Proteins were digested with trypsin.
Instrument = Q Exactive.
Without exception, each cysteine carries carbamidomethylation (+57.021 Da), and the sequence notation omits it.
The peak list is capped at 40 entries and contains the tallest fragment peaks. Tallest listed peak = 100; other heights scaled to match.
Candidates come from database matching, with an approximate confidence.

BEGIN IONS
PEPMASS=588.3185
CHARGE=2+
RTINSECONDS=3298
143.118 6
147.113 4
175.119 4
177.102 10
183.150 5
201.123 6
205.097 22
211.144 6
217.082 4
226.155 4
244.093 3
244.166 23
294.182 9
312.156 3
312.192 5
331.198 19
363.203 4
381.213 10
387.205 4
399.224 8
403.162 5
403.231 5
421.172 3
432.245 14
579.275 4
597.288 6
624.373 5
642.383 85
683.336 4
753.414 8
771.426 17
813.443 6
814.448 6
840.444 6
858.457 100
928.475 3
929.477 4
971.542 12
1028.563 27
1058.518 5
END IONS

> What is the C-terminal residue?
Lysine [K].

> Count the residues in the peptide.
11 amino acid residues.

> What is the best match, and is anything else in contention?
FGISEPLTSPK
P(correct): 99%
Not ruled out: none close

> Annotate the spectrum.
m/z 858.46: y8+
m/z 642.38: y6+
m/z 1028.56: y10+
m/z 244.17: y2+
m/z 205.10: b2+
m/z 331.20: y3+
m/z 771.43: y7+
m/z 432.25: y4+
m/z 971.54: y9+
m/z 177.10: a2+
m/z 294.18: internal PLT-H2O
m/z 399.22: internal PLTS
m/z 753.41: y7-H2O+
m/z 840.44: y8-H2O+
m/z 201.12: internal IS
m/z 211.14: internal PL
m/z 183.15: internal PL-CO
m/z 312.19: internal PLT
m/z 624.37: y6-H2O+
m/z 226.16: y2-H2O+
m/z 387.21: b4-H2O+
m/z 217.08: internal SE
m/z 147.11: y1+

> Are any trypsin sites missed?
No, none.

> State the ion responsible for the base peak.
The ion y8+ accounts for m/z 858.457: the last 8 residues (SEPLTSPK), charge 1+.